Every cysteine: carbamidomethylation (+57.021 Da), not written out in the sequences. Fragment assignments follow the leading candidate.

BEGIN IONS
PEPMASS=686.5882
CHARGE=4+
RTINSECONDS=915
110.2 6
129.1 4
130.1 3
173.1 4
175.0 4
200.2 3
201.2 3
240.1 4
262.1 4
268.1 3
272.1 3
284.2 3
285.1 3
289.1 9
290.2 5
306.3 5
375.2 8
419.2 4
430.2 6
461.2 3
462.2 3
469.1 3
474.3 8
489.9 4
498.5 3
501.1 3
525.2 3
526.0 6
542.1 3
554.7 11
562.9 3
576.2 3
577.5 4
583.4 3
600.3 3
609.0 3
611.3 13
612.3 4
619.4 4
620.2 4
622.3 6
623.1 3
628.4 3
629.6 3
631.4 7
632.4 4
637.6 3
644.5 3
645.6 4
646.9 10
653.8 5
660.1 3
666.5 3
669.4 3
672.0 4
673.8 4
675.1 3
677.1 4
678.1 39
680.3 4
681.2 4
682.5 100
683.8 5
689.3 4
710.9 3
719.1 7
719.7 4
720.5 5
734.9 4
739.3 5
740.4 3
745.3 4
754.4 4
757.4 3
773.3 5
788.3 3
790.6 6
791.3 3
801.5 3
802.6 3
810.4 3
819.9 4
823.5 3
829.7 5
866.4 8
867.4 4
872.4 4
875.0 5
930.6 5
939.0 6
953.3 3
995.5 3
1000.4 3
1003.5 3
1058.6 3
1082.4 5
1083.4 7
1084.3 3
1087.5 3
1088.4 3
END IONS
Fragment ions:
y(1) 175.0
y(2) 262.1
y(3) 375.2
y(4) 474.3
y(5) 611.3
y(6) 739.3
y(8) 995.5
y(11)^2 683.8
y(14)^3 554.7
b(7) 953.3
b(8) 1082.4
y(5) isotope 612.3
Putative peptide: QEQRPWQESHAELEQQQHVISR - secure
Mods: none
Molecular formula: C116H179N39O39
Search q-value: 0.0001
Measured neutral mass: 2742.324 Da
Order not shown by the fragments: Q1-Q7, S9-A11, E12-E14

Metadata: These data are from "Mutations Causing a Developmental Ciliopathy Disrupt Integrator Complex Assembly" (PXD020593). Species in the dataset: Drosophila melanogaster and Homo sapiens. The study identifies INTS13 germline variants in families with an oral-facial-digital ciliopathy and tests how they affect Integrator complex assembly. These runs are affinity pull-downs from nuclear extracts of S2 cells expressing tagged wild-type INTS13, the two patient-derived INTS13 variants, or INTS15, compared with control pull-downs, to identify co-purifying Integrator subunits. Sample conditions: strain: S2. Peptides were produced with trypsin as the protease. MS/MS acquired on Orbitrap Fusion. Fragments were measured at unit resolution, so match them within 0.5 m/z.